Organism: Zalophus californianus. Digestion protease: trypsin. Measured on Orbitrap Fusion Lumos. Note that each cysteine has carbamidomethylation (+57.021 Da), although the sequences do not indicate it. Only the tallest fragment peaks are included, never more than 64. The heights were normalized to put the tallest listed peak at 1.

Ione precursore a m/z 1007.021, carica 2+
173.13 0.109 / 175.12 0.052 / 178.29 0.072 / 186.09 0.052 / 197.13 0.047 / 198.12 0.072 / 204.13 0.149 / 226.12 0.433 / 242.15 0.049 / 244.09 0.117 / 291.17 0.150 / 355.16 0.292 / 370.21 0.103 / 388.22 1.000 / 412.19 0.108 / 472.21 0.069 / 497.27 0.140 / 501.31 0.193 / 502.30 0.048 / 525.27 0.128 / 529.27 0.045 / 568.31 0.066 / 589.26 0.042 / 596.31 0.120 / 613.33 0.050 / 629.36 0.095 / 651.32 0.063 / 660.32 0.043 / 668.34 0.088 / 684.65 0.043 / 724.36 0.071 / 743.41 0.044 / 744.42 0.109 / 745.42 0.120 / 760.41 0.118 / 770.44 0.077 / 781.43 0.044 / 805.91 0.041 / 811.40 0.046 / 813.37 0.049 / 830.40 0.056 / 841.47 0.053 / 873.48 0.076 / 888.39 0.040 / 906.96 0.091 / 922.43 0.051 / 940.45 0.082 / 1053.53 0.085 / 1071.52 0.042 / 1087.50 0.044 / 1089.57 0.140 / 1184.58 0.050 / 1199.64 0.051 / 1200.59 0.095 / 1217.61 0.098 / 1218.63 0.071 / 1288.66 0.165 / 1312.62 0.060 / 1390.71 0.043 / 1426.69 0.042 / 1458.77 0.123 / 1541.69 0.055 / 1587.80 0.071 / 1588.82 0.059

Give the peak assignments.
173.13 is a2, 198.12 is internal-PQ-CO, 204.13 is y2, 226.12 is internal-PQ, 242.15 is internal-QL, 291.17 is y3, 355.16 is internal-PQE, 370.21 is y4-H2O, 388.22 is y4, 412.19 is internal-PQEG, 501.31 is y5, 525.27 is internal-PQEGL, 596.31 is internal-PQEGLA, 629.36 is y6, 760.41 is y7, 873.48 is y8, 906.96 is y17++, 1089.57 is y10, 1200.59 is y11-NH3, 1217.61 is y11, 1288.66 is y12, 1458.77 is y14, 1587.80 is y15

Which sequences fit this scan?
SIPQEGLAQSELMQLPSGK [0.99]

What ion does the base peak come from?
The identity of the m/z 388.22 peak is y4: the last 4 residues (PSGK), charge 1+.

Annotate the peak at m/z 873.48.
m/z 873.48, ion y8, the last 8 residues (LMQLPSGK), charge 1+.

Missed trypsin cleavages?
The peptide contains none.